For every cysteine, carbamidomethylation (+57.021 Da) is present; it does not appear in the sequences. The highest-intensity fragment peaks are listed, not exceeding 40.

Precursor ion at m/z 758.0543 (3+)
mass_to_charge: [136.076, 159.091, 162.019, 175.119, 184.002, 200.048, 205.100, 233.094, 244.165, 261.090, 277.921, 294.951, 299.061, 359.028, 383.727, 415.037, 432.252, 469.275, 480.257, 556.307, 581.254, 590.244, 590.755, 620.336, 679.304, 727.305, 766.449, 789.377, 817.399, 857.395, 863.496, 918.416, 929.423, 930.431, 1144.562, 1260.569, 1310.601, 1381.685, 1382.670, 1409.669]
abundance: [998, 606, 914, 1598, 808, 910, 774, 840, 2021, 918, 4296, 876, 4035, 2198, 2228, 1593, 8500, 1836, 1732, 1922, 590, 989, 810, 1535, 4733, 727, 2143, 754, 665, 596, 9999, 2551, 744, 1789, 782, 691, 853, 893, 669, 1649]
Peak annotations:
| m/z | ion |
|---|---|
| 244.165 | y2 |
| 469.275 | y4 |
| 556.307 | y5 |
| 766.449 | y7 |
| 383.727 | y7^2 |
| 863.496 | y8 |
| 432.252 | y8^2 |
| 261.090 | b2 |
| 1409.669 | b12 |
| 590.244 | b10-18^2 |
| 233.094 | a2 |
| 620.336 | internal-PPLSPQ |
| 136.076 | imm. Y |
ID: MESMNRPYTSLVPPLSPQPK
Certainty: 0.90
Also possible: none close
PTMs: none | Formula: C100H162N26O30S2 | Theoretical neutral mass: 2271.1392 Da | Mass error: +0.8 ppm | Share of listed intensity explained: 48% | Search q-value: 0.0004 | Protein's organism: Homo sapiens | Observed mass: 2271.141 Da | Residues whose order the peaks leave open: M1-E2, S3-V12, P14-L15, P17-Q18, P19-K20

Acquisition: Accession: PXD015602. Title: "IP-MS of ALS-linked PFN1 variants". Sampled organism(s): Homo sapiens. Proteolysis: trypsin. Spectra were recorded on Q Exactive using HCD fragmentation.